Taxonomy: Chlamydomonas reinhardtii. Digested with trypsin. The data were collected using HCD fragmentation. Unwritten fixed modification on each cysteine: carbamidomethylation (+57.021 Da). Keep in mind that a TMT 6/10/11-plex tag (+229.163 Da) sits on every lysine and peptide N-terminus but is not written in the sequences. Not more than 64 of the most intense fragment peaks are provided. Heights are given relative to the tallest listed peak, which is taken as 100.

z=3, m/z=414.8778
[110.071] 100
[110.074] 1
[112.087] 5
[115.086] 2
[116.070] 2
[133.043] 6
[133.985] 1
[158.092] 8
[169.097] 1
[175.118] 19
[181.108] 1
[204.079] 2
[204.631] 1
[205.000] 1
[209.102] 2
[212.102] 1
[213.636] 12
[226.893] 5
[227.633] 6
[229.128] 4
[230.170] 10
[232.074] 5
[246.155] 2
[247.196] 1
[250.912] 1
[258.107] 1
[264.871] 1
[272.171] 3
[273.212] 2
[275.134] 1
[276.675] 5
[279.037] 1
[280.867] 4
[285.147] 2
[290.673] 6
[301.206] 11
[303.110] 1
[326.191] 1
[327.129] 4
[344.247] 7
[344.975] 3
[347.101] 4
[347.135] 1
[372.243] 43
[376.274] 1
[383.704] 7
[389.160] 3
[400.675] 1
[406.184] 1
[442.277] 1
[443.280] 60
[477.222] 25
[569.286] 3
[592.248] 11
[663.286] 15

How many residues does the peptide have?
Number of residues: 10.

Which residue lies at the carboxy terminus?
Arginine (R)

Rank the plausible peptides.
AAAHADACAR
Estimated confidence: near certain
Not ruled out: none in contention

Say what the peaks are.
110.071 [Imm-H], 112.087 [Imm-R-NH3], 133.043 [Imm-C(cam)], 158.092 [y1-NH3], 175.118 [y1], 181.108 [int. AH-CO], 204.079 [int. AC-CO], 209.102 [int. AH], 229.128 [y2-NH3], 230.170 [whole tag], 232.074 [int. AC], 246.155 [y2], 258.107 [int. ADA], 273.212 [a1], 290.673 [b4 2+], 301.206 [b1], 303.110 [int. ACA], 326.191 [b5 2+], 344.247 [a2], 347.101 [int. DAC], 372.243 [b2], 383.704 [b6 2+], 389.160 [y3-NH3], 400.675 [y7 2+], 406.184 [y3], 443.280 [b3], 477.222 [y4], 592.248 [y5], 663.286 [y6]

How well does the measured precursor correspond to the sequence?
Taking 414.8785 as the calculated m/z, the error equals -1.8 ppm.

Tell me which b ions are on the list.
b1, b2, b3, b4, b5 and b6.